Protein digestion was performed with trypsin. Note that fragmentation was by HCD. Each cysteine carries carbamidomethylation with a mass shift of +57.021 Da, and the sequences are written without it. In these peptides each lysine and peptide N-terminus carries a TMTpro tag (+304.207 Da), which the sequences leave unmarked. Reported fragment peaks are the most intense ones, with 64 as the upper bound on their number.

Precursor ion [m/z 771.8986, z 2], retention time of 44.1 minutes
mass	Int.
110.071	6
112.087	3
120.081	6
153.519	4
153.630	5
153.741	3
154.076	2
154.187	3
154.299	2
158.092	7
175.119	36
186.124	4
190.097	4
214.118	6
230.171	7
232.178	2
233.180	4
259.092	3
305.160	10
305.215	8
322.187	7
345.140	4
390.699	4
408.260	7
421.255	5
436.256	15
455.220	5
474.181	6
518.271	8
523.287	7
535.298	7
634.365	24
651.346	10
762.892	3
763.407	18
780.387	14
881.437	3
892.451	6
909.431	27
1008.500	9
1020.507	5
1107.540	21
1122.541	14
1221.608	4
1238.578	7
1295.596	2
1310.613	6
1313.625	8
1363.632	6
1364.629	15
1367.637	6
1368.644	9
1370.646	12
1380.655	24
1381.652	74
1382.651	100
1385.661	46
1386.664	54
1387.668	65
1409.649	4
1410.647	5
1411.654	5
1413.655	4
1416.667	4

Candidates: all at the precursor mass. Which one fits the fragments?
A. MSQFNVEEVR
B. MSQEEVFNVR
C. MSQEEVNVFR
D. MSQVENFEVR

Which one? C, MSQEEVNVFR. b and y ions with a match: 7 for A, 13 for B, 17 for C and 7 for D.

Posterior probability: 99%
Peak assignments:
- immonium R-NH3, 112.087
- immonium F, 120.081
- y1-NH3+, 158.092
- y1+, 175.119
- y2-NH3+, 305.160
- cleaved tag, 305.215
- y2+, 322.187
- int. SQE, 345.140
- a1+, 408.260
- y3+, 421.255
- b1+, 436.256
- int. SQEE, 474.181
- y4-NH3+, 518.271
- b2+, 523.287
- y4+, 535.298
- y5+, 634.365
- b3+, 651.346
- precursor-H2O++, 762.892
- y6+, 763.407
- b4+, 780.387
- a5+, 881.437
- y7+, 892.451
- b5+, 909.431
- b6+, 1008.500
- y8+, 1020.507
- y9+, 1107.540
- b7+, 1122.541
- b8+, 1221.608